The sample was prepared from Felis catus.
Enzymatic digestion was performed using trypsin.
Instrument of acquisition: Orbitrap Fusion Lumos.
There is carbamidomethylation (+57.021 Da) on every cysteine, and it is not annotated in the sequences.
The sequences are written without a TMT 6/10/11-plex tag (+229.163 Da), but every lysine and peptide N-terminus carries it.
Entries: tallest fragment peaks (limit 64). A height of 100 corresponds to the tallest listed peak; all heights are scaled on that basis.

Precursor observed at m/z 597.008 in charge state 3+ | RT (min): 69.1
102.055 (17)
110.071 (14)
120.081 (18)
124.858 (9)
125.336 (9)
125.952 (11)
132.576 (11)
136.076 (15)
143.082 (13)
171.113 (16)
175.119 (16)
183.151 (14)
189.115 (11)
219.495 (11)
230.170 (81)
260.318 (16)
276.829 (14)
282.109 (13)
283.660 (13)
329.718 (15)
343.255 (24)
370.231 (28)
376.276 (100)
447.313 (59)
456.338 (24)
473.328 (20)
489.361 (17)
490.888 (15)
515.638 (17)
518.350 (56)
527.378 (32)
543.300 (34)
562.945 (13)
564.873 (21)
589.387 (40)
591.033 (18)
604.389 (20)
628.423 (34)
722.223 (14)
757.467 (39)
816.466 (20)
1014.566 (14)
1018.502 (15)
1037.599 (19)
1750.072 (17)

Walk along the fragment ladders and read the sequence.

Neutral precursor mass: 1788.002 Da, from m/z 597.008 at charge 3+.

y ladder, read from the C-terminal end, beginning with water plus a proton (19.018):
y1 376.276: +357.258 = K(+229.16)
y2 447.313: +71.037 = A
y3 518.350: +71.037 = A
y4 589.387: +71.037 = A
Remaining mass between the last y ion and MH+: 1199.62 = an unread stretch

b ions, from the N-terminus, starting at a proton (1.007):
b1 343.255: +342.248 = L/I with the terminal +229.16
b2 456.338: +113.083 = L/I
b3 527.378: +71.040 = A
b4 628.423: +101.045 = T
b5 757.467: +129.044 = E
b7 1014.566: +257.099 = a gap (could be A + W, or C(+57.02) + P, or E + Q, in either order)

Joining the ladders at b 1014.566 and y 589.387: 186.06 = a gap (could be W, or A + D, or E + G, in either order)

What the steps support is LLATE(257.099 Da)(186.06 Da)AAAK; they leave the rest open. Any L could be I.

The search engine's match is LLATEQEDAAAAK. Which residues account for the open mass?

257.099 Da is QE, whose residues add up to 257.101.
186.06 Da is DA, whose residues add up to 186.064.
Total: 1788.003 Da calculated, 1788.002 Da from the precursor.

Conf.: firm, 99%
Assignments:
102.055  immonium E
143.082  internal AA
230.170  cleaved tag
343.255  b1
376.276  y1
447.313  y2
456.338  b2
518.350  y3
527.378  b3
589.387  y4
628.423  b4
757.467  b5
1014.566  b7